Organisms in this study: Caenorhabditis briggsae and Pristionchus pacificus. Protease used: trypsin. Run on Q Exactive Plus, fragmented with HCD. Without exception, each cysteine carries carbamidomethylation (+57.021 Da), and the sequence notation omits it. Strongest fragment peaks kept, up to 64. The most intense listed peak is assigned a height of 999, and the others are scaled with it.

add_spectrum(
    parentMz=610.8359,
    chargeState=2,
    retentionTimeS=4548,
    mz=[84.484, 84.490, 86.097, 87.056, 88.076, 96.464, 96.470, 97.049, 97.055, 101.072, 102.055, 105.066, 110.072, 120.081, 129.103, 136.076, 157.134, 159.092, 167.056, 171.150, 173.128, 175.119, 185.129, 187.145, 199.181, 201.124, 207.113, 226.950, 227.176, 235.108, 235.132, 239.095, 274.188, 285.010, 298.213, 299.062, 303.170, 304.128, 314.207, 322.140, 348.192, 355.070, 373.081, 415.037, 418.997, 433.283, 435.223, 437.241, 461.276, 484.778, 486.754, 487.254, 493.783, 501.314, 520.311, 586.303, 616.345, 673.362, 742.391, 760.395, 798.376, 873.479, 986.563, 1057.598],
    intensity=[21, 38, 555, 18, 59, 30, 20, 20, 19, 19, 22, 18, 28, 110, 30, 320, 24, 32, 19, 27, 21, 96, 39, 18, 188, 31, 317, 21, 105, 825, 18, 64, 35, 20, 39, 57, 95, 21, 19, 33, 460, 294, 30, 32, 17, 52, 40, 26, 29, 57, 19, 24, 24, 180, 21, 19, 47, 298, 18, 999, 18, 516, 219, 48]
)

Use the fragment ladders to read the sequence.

Given a precursor m/z of 610.8359 and a charge of 2+, the neutral mass equals 1219.657 Da.

y series | from C-terminus | start H2O + H+ (19.018):
y1 175.119: +156.101 = R
y2 274.188: +99.069 = V
y ion 501.314: +227.126 = a gap that may be A + R, or L/I + N, or Q + V (this step gives no order)
y ion 616.345: +115.031 = D
y ion 673.362: +57.017 = G
y ion 760.395: +87.033 = S
y ion 873.479: +113.084 = L/I
y ion 986.563: +113.084 = L/I
y ion 1057.598: +71.035 = A
From the final y ion to the whole peptide (MH+): 163.07 = Y

b ions: N-terminus first, starting mass one proton (1.007):
b2 235.108: +234.101 = a gap that may be A + Y, or F + S, or H + P (this step gives no order)
b3 348.192: +113.084 = L/I
b4 461.276: +113.084 = L/I

From these steps alone: YALLSGD[227.126 Da]VR. Mass does not tell L from I, so L stands for either.

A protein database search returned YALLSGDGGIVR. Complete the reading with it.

The gap of 227.126 is GGI, calculated 227.127.
Calculated mass 1219.656 Da; observed 1219.657 Da.

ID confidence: very high
Assigned peaks: {"y8": 760.395, "b2": 235.108, "L/I immonium": 86.097, "y9": 873.479, "b3": 348.192, "Y immonium": 136.076, "a2": 207.113, "y7": 673.362, "y10": 986.563, "int(LL-CO)": 199.181, "y5": 501.314, "int(LL)": 227.176, "y1": 175.119, "y10-H2O++": 484.778, "a4": 433.283, "y11": 1057.598, "y6": 616.345, "int(AL)": 185.129, "int(ALL)": 298.213, "y2": 274.188, "int(LS)": 201.124, "b4": 461.276, "y9++": 437.241, "y10++": 493.783, "int(AL-CO)": 157.134, "int(LS-CO)": 173.128, "int(LLS)": 314.207, "y8-H2O": 742.391}